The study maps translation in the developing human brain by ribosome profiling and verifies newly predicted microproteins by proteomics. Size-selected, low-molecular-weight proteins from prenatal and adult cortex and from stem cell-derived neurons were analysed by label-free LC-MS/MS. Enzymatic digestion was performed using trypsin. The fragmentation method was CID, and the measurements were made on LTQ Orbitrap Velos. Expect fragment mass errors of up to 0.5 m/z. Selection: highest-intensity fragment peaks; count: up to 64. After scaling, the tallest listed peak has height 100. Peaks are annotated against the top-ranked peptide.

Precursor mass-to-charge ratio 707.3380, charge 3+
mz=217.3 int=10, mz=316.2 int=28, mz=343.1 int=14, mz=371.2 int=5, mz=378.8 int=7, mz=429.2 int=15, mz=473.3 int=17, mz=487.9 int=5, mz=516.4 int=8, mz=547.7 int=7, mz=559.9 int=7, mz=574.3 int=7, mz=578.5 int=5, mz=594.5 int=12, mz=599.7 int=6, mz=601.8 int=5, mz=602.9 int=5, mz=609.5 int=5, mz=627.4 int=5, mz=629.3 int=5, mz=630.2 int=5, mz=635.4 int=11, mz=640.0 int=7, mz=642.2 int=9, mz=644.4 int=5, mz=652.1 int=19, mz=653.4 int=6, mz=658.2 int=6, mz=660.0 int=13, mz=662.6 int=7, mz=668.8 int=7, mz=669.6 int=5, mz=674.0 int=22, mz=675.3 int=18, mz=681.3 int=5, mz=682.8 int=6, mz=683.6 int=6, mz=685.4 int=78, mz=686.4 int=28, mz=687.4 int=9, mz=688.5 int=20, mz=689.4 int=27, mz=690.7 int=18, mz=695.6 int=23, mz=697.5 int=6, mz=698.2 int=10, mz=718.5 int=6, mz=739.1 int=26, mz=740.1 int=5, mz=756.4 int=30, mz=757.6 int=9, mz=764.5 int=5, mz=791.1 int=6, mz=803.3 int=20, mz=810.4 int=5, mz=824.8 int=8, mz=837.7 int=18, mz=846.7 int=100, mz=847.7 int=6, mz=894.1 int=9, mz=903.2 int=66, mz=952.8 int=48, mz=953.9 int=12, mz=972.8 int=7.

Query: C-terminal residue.
Residue: lysine (K).

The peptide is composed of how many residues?
20 residues.

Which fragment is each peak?
473.3 is y4, 685.4 is y6 +PD, 756.4 is y7 +A, 378.8 is y7 2+, 594.5 is y11 2+, 652.1 is y12 2+ +D, 695.6 is y13 2+ +S, 739.1 is y14 2+ +S, 803.3 is y15 2+ +Q, 846.7 is y16 2+ +S, 903.2 is y17 2+ +L, 952.8 is y18 2+ +V, 635.4 is y18 3+, 316.2 is b3 +SEV, 429.2 is b4 +L, 516.4 is b5 +S, 644.4 is b6 +Q, 682.8 is b13 2+, 718.5 is b14 2+ +A, 894.1 is y17-H2O 2+, 627.4 is b6-NH3, 674.0 is b13-H2O 2+, 686.4 is y6 isotope, 757.6 is y7 isotope

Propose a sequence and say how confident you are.
SEVLSQSSDSKSEAPDPTQK
Match probability: 0.99